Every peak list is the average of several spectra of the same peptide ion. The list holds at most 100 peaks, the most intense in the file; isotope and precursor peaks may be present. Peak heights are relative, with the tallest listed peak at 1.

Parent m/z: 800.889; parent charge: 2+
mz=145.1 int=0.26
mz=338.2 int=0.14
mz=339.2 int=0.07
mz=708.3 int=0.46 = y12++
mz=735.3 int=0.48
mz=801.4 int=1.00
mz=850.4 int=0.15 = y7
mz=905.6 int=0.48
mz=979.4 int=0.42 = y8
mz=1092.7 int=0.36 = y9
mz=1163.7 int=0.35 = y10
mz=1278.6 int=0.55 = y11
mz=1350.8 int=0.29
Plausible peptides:
1) NAHDALEAYQEAIR 0.90
Formula: C68H105N21O24; Species: Escherichia coli

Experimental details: Source species: Escherichia coli. Peptide fragmentation: HCD. The fragment scans are low resolution (about ±0.5 m/z).